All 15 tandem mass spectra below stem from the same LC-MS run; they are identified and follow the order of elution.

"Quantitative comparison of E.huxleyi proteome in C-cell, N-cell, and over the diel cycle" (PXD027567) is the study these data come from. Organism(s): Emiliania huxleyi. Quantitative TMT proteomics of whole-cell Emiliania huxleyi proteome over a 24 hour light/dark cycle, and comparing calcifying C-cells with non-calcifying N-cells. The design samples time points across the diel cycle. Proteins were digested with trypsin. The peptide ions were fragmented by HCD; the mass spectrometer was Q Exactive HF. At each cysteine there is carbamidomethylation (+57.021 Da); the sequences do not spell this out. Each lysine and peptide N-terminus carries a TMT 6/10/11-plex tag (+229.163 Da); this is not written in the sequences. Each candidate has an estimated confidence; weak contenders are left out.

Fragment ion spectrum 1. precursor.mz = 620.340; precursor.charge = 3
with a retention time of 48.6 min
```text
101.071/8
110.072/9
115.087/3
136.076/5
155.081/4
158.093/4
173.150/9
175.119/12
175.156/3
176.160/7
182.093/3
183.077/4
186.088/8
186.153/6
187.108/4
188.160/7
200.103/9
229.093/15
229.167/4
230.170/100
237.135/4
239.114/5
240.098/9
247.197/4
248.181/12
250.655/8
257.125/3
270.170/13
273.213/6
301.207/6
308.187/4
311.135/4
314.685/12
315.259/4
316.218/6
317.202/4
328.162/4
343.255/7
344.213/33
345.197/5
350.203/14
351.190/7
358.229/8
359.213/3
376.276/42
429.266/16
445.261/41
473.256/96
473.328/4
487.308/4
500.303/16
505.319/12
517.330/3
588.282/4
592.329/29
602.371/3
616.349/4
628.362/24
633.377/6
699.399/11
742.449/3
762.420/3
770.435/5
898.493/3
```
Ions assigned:
y1 +K: 376.276
y2 +E: 505.319
y3 +Q: 633.377
y4 +E: 762.420
b1 +Q: 358.229
b2 +A: 429.266
b3 +A: 500.303
b4 +Q: 628.362
b5 +A: 699.399
b6 +A: 770.435
b7 +Q: 898.493
y2-H2O: 487.308
y3-NH3: 616.349
y3-H2O++: 308.187
int. AQQ: 328.162
immonium Q: 101.071
tag ion: 230.170
Top candidate: QAAQAAQQAEQEK
Certainty: very strong
Next best: none
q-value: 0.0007; Protein's organism: Emiliania huxleyi; Observed mass: 1857.998 Da

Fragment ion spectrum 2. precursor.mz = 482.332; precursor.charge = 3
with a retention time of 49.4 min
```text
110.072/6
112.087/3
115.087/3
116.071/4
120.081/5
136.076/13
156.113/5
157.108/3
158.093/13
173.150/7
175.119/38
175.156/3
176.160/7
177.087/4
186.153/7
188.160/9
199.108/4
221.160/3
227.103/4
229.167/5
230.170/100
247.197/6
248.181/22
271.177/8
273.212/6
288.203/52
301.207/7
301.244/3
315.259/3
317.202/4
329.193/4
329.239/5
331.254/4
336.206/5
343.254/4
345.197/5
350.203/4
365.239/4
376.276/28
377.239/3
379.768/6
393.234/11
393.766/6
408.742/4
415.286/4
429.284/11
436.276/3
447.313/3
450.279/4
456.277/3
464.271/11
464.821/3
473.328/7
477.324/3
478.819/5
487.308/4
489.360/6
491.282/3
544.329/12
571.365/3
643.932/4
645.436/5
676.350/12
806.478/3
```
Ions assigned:
y1 +K: 376.276
y2 +I: 489.360
b1 +A: 301.207
b4++ +KGA: 393.766
b5++ +A: 429.284
b6++ +V: 478.819
a1: 273.212
tag ion: 230.170
Top candidate: AKGAAVIK
Certainty: strong
Next best: none
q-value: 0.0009; Protein's organism: Emiliania huxleyi; Observed mass: 1443.974 Da

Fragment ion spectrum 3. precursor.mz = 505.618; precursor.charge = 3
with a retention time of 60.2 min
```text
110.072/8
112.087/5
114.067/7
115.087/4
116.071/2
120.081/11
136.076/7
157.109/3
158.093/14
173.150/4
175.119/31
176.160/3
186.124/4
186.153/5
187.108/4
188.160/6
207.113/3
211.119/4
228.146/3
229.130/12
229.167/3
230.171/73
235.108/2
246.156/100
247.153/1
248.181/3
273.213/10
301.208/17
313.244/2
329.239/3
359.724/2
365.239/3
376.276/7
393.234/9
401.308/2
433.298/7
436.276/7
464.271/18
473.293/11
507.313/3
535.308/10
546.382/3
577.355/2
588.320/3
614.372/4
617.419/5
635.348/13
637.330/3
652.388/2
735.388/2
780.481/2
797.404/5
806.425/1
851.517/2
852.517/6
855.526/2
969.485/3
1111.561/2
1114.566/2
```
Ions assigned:
y1 +R: 175.119
y2 +A: 246.156
y4++ +KD: 359.724
b1 +A: 301.208
b2 +Y: 464.271
b3 +A: 535.308
b5 +FD: 797.404
b7++ +KD: 635.348
y1-H2O: 157.109
y1-NH3: 158.093
y2-H2O: 228.146
y2-NH3: 229.130
a1: 273.213
a2: 436.276
a3: 507.313
int. YA-CO: 207.113
int. YA: 235.108
int. DK: 473.293
int. DKD: 588.320
int. FDKD: 735.388
immonium R-NH3: 112.087
immonium F: 120.081
immonium Y: 136.076
tag ion: 230.171
Top candidate: AYAFDKDAR
Certainty: very strong
Next best: none
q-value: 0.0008; Observed mass: 1513.832 Da

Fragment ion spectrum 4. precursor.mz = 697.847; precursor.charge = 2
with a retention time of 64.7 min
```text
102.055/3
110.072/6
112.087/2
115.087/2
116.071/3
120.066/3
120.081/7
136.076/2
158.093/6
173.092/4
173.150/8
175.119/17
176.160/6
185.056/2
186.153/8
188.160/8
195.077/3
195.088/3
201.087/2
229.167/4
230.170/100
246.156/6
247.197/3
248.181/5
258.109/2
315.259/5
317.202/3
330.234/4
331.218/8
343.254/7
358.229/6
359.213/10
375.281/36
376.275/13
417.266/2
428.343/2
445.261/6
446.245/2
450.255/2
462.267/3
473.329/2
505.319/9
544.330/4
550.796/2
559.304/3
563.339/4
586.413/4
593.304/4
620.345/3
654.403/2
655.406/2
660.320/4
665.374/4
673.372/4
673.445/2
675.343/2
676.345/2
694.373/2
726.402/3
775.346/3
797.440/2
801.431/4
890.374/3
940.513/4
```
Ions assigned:
y1 +K: 376.275
y2 +E: 505.319
y3 +D: 620.345
b1 +E: 359.213
b3 +WD: 660.320
b4 +D: 775.346
b5 +D: 890.374
a1: 331.218
immonium E: 102.055
tag ion: 230.170
Top candidate: EWDDDEK
Certainty: strong
Next best: none
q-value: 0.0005; Observed mass: 1393.679 Da

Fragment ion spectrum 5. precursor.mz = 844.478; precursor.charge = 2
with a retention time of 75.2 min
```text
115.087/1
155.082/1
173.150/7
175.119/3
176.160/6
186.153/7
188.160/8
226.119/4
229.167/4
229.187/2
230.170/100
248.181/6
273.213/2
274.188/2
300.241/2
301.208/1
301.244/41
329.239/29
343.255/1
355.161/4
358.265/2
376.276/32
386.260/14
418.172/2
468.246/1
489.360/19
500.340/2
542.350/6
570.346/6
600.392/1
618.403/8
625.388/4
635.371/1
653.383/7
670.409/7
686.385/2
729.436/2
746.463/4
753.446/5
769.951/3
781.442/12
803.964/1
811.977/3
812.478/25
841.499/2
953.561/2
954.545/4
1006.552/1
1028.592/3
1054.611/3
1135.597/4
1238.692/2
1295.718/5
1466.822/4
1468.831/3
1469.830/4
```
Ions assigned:
y1 +K: 376.276
y2 +L: 489.360
y3 +E: 618.403
y4 +Q: 746.463
b1 +V: 329.239
b2 +G: 386.260
b4 +PS: 570.346
y3-H2O: 600.392
y4-NH3: 729.436
y6-H2O: 953.561
y6-NH3: 954.545
y7-CH4SO: 1054.611
y9-CH4SO: 1238.692
y10-CH4SO: 1295.718
b5-CH4SO: 653.383
b6-CH4SO: 781.442
b8-CH4SO: 1006.552
b9-CH4SO: 1135.597
a1: 301.244
a2: 358.265
a4: 542.350
parent-CH4SO++: 812.478
int. PQE: 355.161
int. PQEL: 468.246
tag ion: 230.170
Top candidate: VGPSM[+15.9949]QPQELK
Certainty: very strong
Next best: none
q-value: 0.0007; Protein's organism: Emiliania huxleyi; Observed mass: 1686.941 Da

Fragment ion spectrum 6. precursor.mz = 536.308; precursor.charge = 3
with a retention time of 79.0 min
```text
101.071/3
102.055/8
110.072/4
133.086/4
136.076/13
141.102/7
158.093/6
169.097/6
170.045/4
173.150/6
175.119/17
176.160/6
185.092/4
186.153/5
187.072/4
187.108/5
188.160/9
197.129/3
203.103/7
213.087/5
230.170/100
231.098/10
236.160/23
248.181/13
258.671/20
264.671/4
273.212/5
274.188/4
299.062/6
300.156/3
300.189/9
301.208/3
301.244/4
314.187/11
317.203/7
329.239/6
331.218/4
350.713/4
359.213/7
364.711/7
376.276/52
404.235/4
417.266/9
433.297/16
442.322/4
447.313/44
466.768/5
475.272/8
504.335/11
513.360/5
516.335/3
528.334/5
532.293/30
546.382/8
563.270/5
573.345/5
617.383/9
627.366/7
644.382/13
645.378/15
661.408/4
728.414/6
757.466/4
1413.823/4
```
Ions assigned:
y1 +K: 376.276
y2 +A: 447.313
y3 +V: 546.382
y4 +D: 661.408
b1 +S: 317.203
b2 +S: 404.235
b3 +A: 475.272
b4 +G: 532.293
b5 +I: 645.378
y4-NH3: 644.382
b5-H2O: 627.366
b6-H2O: 728.414
a5: 617.383
immonium E: 102.055
tag ion: 230.170
Top candidate: SSAGITEADVAK
Certainty: very strong
Next best: none
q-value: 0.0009; Protein's organism: Emiliania huxleyi; Observed mass: 1605.902 Da

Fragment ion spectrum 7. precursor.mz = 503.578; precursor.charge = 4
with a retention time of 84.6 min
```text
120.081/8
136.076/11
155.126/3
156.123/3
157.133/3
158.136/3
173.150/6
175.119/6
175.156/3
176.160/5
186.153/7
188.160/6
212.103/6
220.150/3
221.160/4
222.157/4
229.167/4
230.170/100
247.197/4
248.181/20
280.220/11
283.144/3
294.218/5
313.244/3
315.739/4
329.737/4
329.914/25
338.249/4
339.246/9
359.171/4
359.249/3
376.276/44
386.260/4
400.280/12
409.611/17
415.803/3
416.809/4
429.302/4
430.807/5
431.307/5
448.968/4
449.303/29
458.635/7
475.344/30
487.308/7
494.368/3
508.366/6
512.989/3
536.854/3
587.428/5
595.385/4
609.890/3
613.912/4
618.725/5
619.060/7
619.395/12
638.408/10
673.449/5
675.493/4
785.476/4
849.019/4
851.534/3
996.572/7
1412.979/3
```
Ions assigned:
y1 +K: 376.276
y2 +V: 475.344
y3 +Y: 638.408
y4 +F: 785.476
y6 +PN: 996.572
b1 +K: 587.428
b1++: 294.218
b2++ +A: 329.737
b3++ +K: 508.366
b3+++: 339.246
b5++ +PN: 613.912
b5+++: 409.611
b6+++ +F: 458.635
b7+++ +Y: 512.989
y1-NH3: 359.249
int. PNF: 359.171
immonium F: 120.081
immonium Y: 136.076
tag ion: 230.170
Top candidate: KAKPNFYVK
Certainty: very strong
Next best: none
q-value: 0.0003; Protein's organism: Emiliania huxleyi; Observed mass: 2010.283 Da

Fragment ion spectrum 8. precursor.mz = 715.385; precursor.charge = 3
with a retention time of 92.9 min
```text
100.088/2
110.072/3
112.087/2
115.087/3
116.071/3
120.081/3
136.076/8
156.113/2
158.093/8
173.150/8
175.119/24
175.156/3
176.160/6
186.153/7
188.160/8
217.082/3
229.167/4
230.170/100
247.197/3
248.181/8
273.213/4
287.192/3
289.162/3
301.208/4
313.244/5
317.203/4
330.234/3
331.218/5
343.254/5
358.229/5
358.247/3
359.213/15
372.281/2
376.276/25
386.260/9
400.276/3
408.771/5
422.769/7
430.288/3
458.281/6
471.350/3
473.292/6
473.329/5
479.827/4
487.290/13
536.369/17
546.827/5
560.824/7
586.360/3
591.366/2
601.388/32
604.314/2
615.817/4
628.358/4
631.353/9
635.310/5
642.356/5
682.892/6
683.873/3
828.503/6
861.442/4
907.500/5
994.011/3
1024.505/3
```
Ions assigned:
y1 +R: 175.119
y6: 631.353
y8 +TE: 861.442
y9 +Y: 1024.505
b1 +Q: 358.229
b2++ +K: 358.247
b3++ +E: 422.769
b5++ +EF: 560.824
b6++ +Y: 642.356
y1-NH3: 158.093
b7-H2O++: 683.873
a1: 330.234
immonium R-NH3: 112.087
immonium F: 120.081
immonium Y: 136.076
tag ion: 230.170
Top candidate: QKEEFYTEGSQALR
Certainty: very strong
Next best: none
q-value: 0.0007; Observed mass: 2143.133 Da

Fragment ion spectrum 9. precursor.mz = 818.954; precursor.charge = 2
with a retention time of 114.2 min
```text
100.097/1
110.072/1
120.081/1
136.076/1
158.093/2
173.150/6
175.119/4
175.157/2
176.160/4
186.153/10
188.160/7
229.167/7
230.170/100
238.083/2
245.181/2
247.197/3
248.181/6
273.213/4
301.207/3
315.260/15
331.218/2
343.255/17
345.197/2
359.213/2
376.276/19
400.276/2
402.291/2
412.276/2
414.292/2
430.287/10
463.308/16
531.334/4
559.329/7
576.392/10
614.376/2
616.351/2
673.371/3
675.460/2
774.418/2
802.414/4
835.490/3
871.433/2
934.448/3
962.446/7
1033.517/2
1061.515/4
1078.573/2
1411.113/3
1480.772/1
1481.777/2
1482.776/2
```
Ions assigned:
y1 +K: 376.276
y2 +S: 463.308
y3 +L: 576.392
y4 +V: 675.460
y5 +C: 835.490
y8 +GGE: 1078.573
b1 +L: 343.255
b2 +S: 430.287
b3 +E: 559.329
b4 +G: 616.351
b5 +G: 673.371
b6 +E: 802.414
b7 +C: 962.446
b8 +V: 1061.515
b2-H2O: 412.276
a1: 315.260
a2: 402.291
a3: 531.334
a6: 774.418
a7: 934.448
a8: 1033.517
tag ion: 230.170
Top candidate: LSEGGECVLSK
Certainty: very strong
Next best: none
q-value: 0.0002; Observed mass: 1635.893 Da

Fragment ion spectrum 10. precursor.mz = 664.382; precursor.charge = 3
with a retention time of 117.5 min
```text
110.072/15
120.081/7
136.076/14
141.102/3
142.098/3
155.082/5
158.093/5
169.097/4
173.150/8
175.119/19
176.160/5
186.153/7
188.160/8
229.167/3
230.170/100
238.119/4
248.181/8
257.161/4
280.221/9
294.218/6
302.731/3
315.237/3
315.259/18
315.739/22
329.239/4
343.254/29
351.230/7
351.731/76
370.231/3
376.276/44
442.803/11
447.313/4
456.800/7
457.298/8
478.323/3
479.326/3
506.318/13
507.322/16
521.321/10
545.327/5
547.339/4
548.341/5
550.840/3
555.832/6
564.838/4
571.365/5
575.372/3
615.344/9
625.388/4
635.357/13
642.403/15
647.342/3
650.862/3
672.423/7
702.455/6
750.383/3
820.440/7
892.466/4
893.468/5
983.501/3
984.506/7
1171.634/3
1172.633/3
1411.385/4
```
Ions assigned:
y1 +K: 376.276
y4 +SGD: 635.357
y5 +D: 750.383
b1++ +K: 294.218
b2 +D: 702.455
b2++: 351.731
b4++ +PL: 456.800
b5++ +E: 521.321
b6++ +S: 564.838
b6-H2O++: 555.832
tag ion: 230.170
Top candidate: KDPLESIDSGDK
Certainty: very strong
Next best: none
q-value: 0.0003; Protein's organism: Emiliania huxleyi; Observed mass: 1990.124 Da

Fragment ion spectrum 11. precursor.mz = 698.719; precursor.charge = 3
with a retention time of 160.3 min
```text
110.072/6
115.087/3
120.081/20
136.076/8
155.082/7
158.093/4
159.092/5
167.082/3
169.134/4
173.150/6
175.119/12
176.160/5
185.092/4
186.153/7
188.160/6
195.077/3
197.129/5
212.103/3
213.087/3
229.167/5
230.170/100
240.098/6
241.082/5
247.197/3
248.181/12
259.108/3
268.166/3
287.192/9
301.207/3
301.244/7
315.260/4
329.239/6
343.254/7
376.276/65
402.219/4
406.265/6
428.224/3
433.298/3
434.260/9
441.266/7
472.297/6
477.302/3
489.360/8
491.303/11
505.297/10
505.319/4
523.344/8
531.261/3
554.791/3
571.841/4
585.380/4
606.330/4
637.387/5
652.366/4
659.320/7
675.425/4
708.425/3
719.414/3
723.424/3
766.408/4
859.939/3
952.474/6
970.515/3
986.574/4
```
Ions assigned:
y1 +K: 376.276
y2 +D: 491.303
y3 +D: 606.330
y4 +L: 719.414
y7 +PGI: 986.574
y8++ +R: 571.841
b1 +G: 287.192
b2 +F: 434.260
b3 +A: 505.297
b4 +F: 652.366
b5 +N: 766.408
b7 +AD: 952.474
b8++ +R: 554.791
b14++: 859.939
a2: 406.265
a3: 477.302
int. PGI: 268.166
immonium F: 120.081
tag ion: 230.170
Top candidate: GFAFNADRPGILDDK
Certainty: very strong
Next best: none
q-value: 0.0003; Protein's organism: Emiliania huxleyi; Observed mass: 2093.135 Da

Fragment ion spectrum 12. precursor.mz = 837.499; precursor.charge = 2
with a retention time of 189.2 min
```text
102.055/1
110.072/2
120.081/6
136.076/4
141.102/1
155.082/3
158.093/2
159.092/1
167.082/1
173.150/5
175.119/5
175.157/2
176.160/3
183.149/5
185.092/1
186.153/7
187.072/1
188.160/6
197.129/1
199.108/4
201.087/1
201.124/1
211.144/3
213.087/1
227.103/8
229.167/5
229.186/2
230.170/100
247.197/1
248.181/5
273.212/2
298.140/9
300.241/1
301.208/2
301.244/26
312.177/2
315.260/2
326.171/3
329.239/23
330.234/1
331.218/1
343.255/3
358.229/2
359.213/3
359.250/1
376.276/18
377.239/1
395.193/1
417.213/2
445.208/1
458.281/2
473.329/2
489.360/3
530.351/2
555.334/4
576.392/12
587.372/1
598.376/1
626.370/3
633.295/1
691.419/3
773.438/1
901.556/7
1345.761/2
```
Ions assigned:
y1 +K: 376.276
y2 +L: 489.360
y3 +S: 576.392
y4 +D: 691.419
y6 +PI: 901.556
y10: 1345.761
b1 +V: 329.239
b3 +PE: 555.334
b4 +A: 626.370
b5 +F: 773.438
y1-NH3: 359.250
a1: 301.244
a4: 598.376
int. PEA: 298.140
int. PID: 326.171
int. PEAF: 445.208
immonium E: 102.055
immonium F: 120.081
tag ion: 230.170
Top candidate: VPEAFPIDSLK
Certainty: very strong
Next best: none
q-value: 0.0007; Protein's organism: Emiliania huxleyi; Observed mass: 1672.983 Da

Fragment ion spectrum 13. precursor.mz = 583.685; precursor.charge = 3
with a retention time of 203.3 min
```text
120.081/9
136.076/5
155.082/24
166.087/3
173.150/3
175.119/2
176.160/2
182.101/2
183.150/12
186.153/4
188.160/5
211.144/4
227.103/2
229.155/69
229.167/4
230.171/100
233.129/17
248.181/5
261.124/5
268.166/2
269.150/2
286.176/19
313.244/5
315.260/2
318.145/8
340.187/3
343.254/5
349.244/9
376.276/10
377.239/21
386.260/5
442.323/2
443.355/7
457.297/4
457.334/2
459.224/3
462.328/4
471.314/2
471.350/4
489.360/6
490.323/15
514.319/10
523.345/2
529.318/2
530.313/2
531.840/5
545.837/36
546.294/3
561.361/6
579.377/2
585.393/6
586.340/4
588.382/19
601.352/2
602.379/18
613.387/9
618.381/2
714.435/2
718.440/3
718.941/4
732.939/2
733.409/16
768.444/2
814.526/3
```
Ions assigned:
y2 +PL: 229.155
y3 +G: 286.176
y5 +PY: 546.294
b1 +F: 377.239
b2 +I: 490.323
b3 +A: 561.361
b4 +G: 618.381
b5 +D: 733.409
b6++ +K: 545.837
b7++ +L: 602.379
y2-H2O: 211.144
y3-H2O: 268.166
a1: 349.244
a2: 462.328
int. GP: 155.082
int. PY-CO: 233.129
int. PY: 261.124
int. PYG: 318.145
int. KL-CO: 443.355
int. KL: 471.350
int. GDK: 530.313
int. AGDK: 601.352
immonium F: 120.081
immonium Y: 136.076
tag ion: 230.171
Top candidate: FIAGDKLPYGPL
Certainty: very strong
Next best: none
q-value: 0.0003; Protein's organism: Emiliania huxleyi; Observed mass: 1748.033 Da

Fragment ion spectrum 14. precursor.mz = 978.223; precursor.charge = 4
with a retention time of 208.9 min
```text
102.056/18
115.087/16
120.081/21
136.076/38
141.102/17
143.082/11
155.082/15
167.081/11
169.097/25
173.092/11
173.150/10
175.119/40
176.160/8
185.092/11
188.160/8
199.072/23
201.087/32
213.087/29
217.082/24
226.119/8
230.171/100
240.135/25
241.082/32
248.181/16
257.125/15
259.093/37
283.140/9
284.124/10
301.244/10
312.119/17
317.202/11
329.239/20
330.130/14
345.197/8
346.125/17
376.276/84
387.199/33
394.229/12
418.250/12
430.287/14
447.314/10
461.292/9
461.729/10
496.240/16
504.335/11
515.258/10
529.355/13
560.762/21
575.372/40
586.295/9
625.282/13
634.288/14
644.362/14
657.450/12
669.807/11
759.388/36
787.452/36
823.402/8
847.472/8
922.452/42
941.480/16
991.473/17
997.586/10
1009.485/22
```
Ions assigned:
y1 +K: 376.276
y2 +Q: 504.335
y3 +A: 575.372
y5 +PD: 787.452
y5++: 394.229
y7 +PI: 997.586
b1 +V: 329.239
b3 +WE: 644.362
b4 +D: 759.388
b5 +Y: 922.452
b6 +S: 1009.485
b6-H2O: 991.473
a1: 301.244
int. AAN: 257.125
int. PDA: 284.124
int. EEA-H2O: 312.119
int. EEA: 330.130
int. SEE: 346.125
immonium E: 102.056
immonium Y: 136.076
tag ion: 230.171
Top candidate: VWEDYSEEAAAEEAAANAAAAASEM[+15.9949]EPIPDAQK
Certainty: strong
Next best: none
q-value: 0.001; Protein's organism: Emiliania huxleyi; Observed mass: 3908.863 Da

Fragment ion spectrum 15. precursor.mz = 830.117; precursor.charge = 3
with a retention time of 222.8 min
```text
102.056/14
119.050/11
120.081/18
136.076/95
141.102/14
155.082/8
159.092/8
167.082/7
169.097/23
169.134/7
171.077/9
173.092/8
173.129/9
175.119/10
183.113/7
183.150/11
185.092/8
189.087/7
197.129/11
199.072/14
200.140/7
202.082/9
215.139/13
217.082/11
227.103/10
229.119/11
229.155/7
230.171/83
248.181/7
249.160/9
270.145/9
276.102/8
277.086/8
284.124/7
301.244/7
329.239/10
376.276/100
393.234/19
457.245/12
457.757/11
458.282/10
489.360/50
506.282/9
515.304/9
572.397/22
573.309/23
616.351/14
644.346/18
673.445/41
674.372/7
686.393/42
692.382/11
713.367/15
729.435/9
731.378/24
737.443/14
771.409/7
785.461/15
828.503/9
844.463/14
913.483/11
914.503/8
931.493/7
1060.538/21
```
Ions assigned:
y1 +K: 376.276
y2 +L: 489.360
y4 +TM[+15.9949]: 737.443
b1 +V: 329.239
b3 +GE: 515.304
b4 +E: 644.346
b5 +S: 731.378
b6 +I: 844.463
b7 +S: 931.493
b8 +E: 1060.538
y3-CH4SO: 572.397
y4-CH4SO: 673.445
b5-H2O: 713.367
b7-H2O: 913.483
a1: 301.244
a4: 616.351
immonium E: 102.056
immonium Y: 136.076
tag ion: 230.171
Top candidate: VGEESISEYLTSNITM[+15.9949]LK
Certainty: very strong
Next best: none
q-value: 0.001; Observed mass: 2487.329 Da